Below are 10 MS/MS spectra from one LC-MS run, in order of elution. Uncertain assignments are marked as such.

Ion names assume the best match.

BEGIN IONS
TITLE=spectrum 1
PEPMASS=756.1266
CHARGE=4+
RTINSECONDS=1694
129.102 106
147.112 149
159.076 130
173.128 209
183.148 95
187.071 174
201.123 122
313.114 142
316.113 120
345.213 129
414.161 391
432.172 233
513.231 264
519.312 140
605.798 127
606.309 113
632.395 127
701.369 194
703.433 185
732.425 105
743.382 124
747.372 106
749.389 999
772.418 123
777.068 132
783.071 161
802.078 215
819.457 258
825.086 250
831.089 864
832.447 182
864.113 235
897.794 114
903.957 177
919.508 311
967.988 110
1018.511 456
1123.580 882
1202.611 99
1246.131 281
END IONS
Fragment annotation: {"y1 +K": 147.112, "y7": 732.425, "y16++": 903.957, "y17++ +Q": 967.988, "y18++ +T": 1018.511, "y20++ +PI": 1123.580, "y20+++": 749.389, "y21+++ +T": 783.071, "y22++ +G": 1202.611, "y22+++": 802.078, "y23++ +S": 1246.131, "y23+++": 831.089, "y24+++ +V": 864.113, "y25+++ +T": 897.794, "b4": 432.172, "y1-H2O": 129.102, "y2-NH3": 201.123, "b3-H2O": 313.114, "b4-H2O": 414.161, "b5-H2O": 513.231, "internal GT": 159.076}
Likeliest peptide: N(+0.98)SQTVSGTPITQTESKKEENETISNVAK 80% / NSQ(+0.98)TVSGTPITQTESKKEENETISNVAK 10%
Source protein: Transcription regulatory protein SNF2 (SNF2, P22082)
Location: 376-403

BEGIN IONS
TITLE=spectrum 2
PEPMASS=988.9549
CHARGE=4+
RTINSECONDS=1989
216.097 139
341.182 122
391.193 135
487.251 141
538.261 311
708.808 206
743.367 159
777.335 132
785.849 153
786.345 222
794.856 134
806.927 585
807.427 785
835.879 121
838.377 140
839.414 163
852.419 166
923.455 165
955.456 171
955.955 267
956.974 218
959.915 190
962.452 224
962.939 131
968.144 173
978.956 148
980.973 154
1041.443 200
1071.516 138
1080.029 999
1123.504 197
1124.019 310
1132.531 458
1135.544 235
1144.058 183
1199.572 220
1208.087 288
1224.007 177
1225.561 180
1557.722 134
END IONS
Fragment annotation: {"y3 +SER": 391.193, "y4 +F": 538.261, "y7 +NTV": 852.419, "y8 +A": 923.455, "y22++": 1132.531, "b13++": 708.808, "b15++ +TA": 794.856, "y22-NH3++": 1124.019, "b15-H2O++": 785.849, "b15-NH3++": 786.345, "b16-NH3++": 835.879, "internal PAAT": 341.182}
Likeliest peptide: NN(+0.98)SNNKTSNNNNVTAVPAATPANTNNSTSNANTVFSER picked at isotope +2 10% / NNSN(+0.98)NKTSNNNNVTAVPAATPANTNNSTSNANTVFSER picked at isotope +2 5% / NNSNNKTSNNN(+0.98)NVTAVPAATPANTNNSTSNANTVFSER picked at isotope +2 5% / NNSNN(+0.98)KTSNNNNVTAVPAATPANTNNSTSNANTVFSER picked at isotope +2 5%

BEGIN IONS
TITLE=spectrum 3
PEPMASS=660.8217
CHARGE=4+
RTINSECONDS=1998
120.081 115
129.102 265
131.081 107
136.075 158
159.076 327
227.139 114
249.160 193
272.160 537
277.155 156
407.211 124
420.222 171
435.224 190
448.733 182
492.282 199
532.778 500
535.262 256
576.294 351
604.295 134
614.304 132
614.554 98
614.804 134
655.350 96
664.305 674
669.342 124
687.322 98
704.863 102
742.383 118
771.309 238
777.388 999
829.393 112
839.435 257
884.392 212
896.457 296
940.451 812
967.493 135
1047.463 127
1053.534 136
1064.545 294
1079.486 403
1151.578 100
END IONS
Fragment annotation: {"y6": 655.350, "y7 +S": 742.383, "y8 +P": 839.435, "y8++": 420.222, "y9 +G": 896.457, "y9++": 448.733, "y10 +A": 967.493, "y11 +P": 1064.545, "y11++": 532.778, "y12 +S": 1151.578, "y12++": 576.294, "y14++ +SV": 669.342, "y15++ +A": 704.863, "y24++++": 614.304, "y1-H2O": 129.102, "b19-H2O++": 940.451, "F immonium": 120.081, "y24++++ iso1": 614.554, "y24++++ iso2": 614.804}
Likeliest peptide: NAPLDSKDENFASVSPAGPSSVHNAK picked at isotope +1 45% / N(+0.98)APLDSKDENFASVSPAGPSSVHNAK 20% / NAPLDSKDEN(+0.98)FASVSPAGPSSVHNAK 15%
Source protein: Transcription regulatory protein SNF2 (SNF2, P22082)
Location: 344-369

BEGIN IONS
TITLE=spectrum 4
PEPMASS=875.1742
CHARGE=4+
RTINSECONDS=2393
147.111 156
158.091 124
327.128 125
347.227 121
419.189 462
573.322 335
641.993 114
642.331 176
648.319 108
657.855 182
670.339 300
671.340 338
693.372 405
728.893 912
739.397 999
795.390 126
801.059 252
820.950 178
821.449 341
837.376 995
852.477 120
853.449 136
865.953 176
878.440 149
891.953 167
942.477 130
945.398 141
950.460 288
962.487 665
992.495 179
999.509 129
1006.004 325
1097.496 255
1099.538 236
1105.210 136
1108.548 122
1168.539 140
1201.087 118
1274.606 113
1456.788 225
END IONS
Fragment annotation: {"y1 +K": 147.111, "y3 +SL": 347.227, "y5 +PE": 573.322, "y7 +PS(+79.97)": 837.376, "y7++": 419.189, "y8 +L": 950.460, "y9 +M(+15.99)": 1097.496, "y10 +A": 1168.539, "b12++": 657.855, "b13++ +A": 693.372, "b14 +A": 1456.788, "b14++": 728.893, "b17++ +PND": 891.953, "b18++ +T": 942.477, "b22++": 1108.548, "b24++ +NA": 1201.087, "b24+++": 801.059, "b25++ +M(+15.99)": 1274.606, "y7-H3PO4": 739.397, "y8-H3PO4": 852.477, "y9-H3PO4": 999.509, "b22-H2O++": 1099.538, "internal PND": 327.128}
Likeliest peptide: LPGKVNTKEEFAAAPNDTSSGTNAM(+15.99)LPS(+79.97)PESLK 90%
Source protein: SWI/SNF chromatin-remodeling complex subunit SNF5 (SNF5, P18480)
Location: 791-823

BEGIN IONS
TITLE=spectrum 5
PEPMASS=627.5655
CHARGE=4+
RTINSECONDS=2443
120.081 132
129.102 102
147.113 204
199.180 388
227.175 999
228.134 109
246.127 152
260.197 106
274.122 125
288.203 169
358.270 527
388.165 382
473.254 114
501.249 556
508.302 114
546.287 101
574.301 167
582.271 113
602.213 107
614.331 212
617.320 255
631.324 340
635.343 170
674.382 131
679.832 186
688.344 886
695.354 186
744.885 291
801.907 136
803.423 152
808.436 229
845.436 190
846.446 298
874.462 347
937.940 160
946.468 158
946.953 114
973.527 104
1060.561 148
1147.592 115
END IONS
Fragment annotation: {"y2 +IR": 288.203, "y4 +EE": 546.287, "y5 +K": 674.382, "y6 +E": 803.423, "y7 +A": 874.462, "y8 +V": 973.527, "y9 +S": 1060.561, "y10 +S": 1147.592, "y10++": 574.301, "y11++ +N": 631.324, "y12++ +N": 688.344, "y13++ +I": 744.885, "y14++ +N": 801.907, "b2 +C(+57.02)L": 274.122, "b3 +N": 388.165, "b4 +L": 501.249, "b5 +I": 614.331, "y12-NH3++": 679.832, "y17-NH3++": 937.940, "a2": 246.127, "a4": 473.254, "internal LI-CO": 199.180, "internal LI": 227.175, "internal LN": 228.134}
Likeliest peptide: C(+57.02)LNLISDSNINNSSVAEKEEIR picked at isotope +2 99%
Source protein: SWI/SNF complex subunit SWI3 (SWI3, P32591)
Location: 743-764

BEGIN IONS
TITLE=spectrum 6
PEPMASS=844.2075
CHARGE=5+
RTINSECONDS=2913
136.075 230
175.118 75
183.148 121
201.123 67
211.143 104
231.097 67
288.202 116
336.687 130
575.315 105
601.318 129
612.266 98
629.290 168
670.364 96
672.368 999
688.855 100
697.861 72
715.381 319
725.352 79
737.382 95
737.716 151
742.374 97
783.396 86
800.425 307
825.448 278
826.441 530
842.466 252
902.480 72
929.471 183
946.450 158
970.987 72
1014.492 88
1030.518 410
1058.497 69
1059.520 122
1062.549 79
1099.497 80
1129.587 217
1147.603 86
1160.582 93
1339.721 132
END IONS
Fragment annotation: {"y1 +R": 175.118, "y2 +I": 288.202, "y5 +SAE": 575.315, "y6 +P": 672.368, "y6++": 336.687, "y7 +Q": 800.425, "y8 +E": 929.471, "y9 +T": 1030.518, "y10 +V": 1129.587, "y12 +PI": 1339.721, "y12++": 670.364, "b2 +IS": 201.123, "b6": 629.290, "b7 +I": 742.374, "b10 +SAN": 1014.492, "y7-NH3": 783.396, "b6-NH3": 612.266, "b7-NH3": 725.352, "internal PI-CO": 183.148, "internal PI": 211.143, "internal TE": 231.097, "Y immonium": 136.075}
Likeliest peptide: ISNANEISANTNNTC(+57.02)TISTSKFESQYPIVTEQPSAEIR picked at isotope +2 35% / ISNANEISANTN(+0.98)NTC(+57.02)TISTSKFESQYPIVTEQPSAEIR picked at isotope +1 20% / ISNANEISANTNN(+0.98)TC(+57.02)TISTSKFESQYPIVTEQPSAEIR picked at isotope +1 20% / ISNANEISAN(+0.98)TNNTC(+57.02)TISTSKFESQYPIVTEQPSAEIR picked at isotope +1 10%
Source protein: SWI/SNF global transcription activator complex subunit SWP82 (SWP82, P43554)
Location: 249-286

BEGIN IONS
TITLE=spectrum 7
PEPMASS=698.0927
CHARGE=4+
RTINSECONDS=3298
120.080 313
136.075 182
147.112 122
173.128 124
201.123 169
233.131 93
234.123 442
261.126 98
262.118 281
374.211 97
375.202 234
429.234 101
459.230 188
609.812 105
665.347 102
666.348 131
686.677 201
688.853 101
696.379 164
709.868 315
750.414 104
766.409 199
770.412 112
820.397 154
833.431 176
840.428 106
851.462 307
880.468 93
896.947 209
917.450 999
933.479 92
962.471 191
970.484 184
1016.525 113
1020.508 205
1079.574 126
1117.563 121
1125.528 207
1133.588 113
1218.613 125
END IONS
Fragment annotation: {"y1 +K": 147.112, "y6": 820.397, "y7 +P": 917.450, "y7++": 459.230, "y8 +V": 1016.525, "y9 +T": 1117.563, "y10 +T": 1218.613, "y10++": 609.812, "y11++ +L": 666.348, "y12++ +S": 709.868, "y13++ +L": 766.409, "y15++ +NM(+15.99)": 896.947, "y16++ +F": 970.484, "b2 +NF": 262.118, "b3 +I": 375.202, "a2": 234.123, "internal IS-CO": 173.128, "internal IS": 201.123, "internal M(+15.99)L-CO": 233.131, "internal M(+15.99)L": 261.126, "F immonium": 120.080}
Likeliest peptide: NFISSNDAFNM(+15.99)LSLTTVPC(+57.02)DRIEK picked at isotope +1 90% / NFISSN(+0.98)DAFNM(+15.99)LSLTTVPC(+57.02)DRIEK 5%
Source protein: Transcription regulatory protein SNF6 (SNF6, P18888)
Location: 110-133

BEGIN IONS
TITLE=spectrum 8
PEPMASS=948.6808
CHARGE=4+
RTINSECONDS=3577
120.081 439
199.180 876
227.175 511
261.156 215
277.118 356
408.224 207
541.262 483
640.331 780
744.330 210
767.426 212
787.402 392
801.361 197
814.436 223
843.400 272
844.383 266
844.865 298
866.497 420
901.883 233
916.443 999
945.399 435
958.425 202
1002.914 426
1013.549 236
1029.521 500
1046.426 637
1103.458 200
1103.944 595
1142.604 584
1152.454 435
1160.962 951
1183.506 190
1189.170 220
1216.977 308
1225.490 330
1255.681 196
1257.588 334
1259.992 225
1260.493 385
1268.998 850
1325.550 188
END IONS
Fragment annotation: {"y2 +NK": 261.156, "y3 +F": 408.224, "y7": 843.400, "y8 +D": 958.425, "y11 +GNK": 1257.588, "b2 +IL": 227.175, "b7": 767.426, "b8 +V": 866.497, "b9 +F": 1013.549, "b10 +E": 1142.604, "b11 +I": 1255.681, "a2": 199.180, "internal PLSNE": 541.262, "internal PLSNEV": 640.331, "F immonium": 120.081}
Likeliest peptide: ILPLSNEVFEISENNSDSNSNNN(+0.98)GNKDSSFNFNK picked at isotope +2 45% / ILPLSNEVFEISEN(+0.98)NSDSNSNNNGNKDSSFNFNK picked at isotope +2 10% / ILPLSNEVFEISENNSDSNSN(+0.98)NNGNKDSSFNFNK picked at isotope +2 10% / ILPLSNEVFEISENN(+0.98)SDSNSNNNGNKDSSFNFNK picked at isotope +2 5%

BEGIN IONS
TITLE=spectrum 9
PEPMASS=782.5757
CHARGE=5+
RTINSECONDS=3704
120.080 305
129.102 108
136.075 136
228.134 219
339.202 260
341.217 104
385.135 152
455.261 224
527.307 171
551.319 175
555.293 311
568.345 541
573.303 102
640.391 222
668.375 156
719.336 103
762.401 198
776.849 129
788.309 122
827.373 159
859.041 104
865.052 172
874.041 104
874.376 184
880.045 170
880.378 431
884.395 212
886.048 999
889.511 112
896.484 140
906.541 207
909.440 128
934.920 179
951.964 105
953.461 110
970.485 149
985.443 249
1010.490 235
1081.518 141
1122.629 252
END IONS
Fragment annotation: {"y7": 762.401, "y8 +M(+15.99)": 909.440, "y9 +T": 1010.490, "y10 +A": 1081.518, "y13++ +QNN": 719.336, "y14++ +D": 776.849, "y15++ +T": 827.373, "y16++ +N": 884.395, "y17++ +T": 934.920, "y18++ +T": 985.443, "y25+++": 886.048, "b2 +LN": 228.134, "b3 +L": 341.217, "b4 +N": 455.261, "b5 +L": 568.345, "b8 +PLQ": 906.541, "y1-H2O": 129.102, "b5-NH3": 551.319, "b8-NH3": 889.511, "b10-H2O": 1122.629, "internal PLQ": 339.202, "internal PN(+0.98)GD": 385.135, "internal PLQFS": 573.303, "F immonium": 120.080}
Likeliest peptide: LNLNLPLQFSLPN(+0.98)GDNSTTTNTDQNNATM(+15.99)GEETAKK 60% / LNLNLPLQFSLPNGDNSTTTNTDQNNATM(+15.99)GEETAKK picked at isotope +1 15% / LNLNLPLQFSLPNGDN(+0.98)STTTNTDQNNATM(+15.99)GEETAKK 10%
Source protein: Transcription regulatory protein SNF12 (SNF12, P53628)
Location: 219-254

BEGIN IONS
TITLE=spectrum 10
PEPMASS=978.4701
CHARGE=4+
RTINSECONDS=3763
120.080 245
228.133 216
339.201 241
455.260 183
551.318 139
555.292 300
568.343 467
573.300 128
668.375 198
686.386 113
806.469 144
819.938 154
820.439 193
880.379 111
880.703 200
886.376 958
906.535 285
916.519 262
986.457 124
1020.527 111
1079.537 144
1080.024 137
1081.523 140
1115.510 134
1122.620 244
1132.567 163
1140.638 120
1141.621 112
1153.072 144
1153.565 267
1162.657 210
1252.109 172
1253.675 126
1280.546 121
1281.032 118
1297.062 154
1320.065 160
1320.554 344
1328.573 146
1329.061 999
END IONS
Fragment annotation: {"y10": 1081.523, "y25++": 1328.573, "b2 +LN": 228.133, "b4 +LN": 455.260, "b5 +L": 568.343, "b8 +PLQ": 906.535, "b10 +FS": 1140.638, "y25-NH3++": 1320.065, "b5-NH3": 551.318, "b10-H2O": 1122.620, "internal PLQ": 339.201, "internal PLQFS": 573.300, "internal PLQFSL": 686.386, "F immonium": 120.080}
Likeliest peptide: LNLNLPLQFSLPN(+0.98)GDNSTTTNTDQNNATM(+15.99)GEETAKK picked at isotope +2 30% / LNLNLPLQFSLPNGDNSTTTNTDQNN(+0.98)ATM(+15.99)GEETAKK picked at isotope +2 10% / LNLNLPLQFSLPNGDNSTTTN(+0.98)TDQNNATM(+15.99)GEETAKK picked at isotope +2 5% / LNLNLPLQFSLPNGDN(+0.98)STTTNTDQNNATM(+15.99)GEETAKK picked at isotope +2 5%

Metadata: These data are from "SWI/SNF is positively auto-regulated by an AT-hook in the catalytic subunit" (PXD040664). Sample from Saccharomyces cerevisiae. FLAG-purified SWI/SNF with 29N59 nucleosomes and Gal4-VP16, BS3 crosslinked, TCA precipitated, reduced, alkylated, trypsin digested, C18 desalted, strong cation exchange fractionated; LTQ Orbitrap Elite; pLink and Nexus crosslink search. The sample: material: purified SWI/SNF complex bound to nucleosomes; treatment: BS3 crosslinking; dose: 115 uM BS3; time: 2 h crosslinking. Protease used: trypsin. The mass spectrometer used was LTQ Orbitrap Elite, with HCD as the fragmentation method.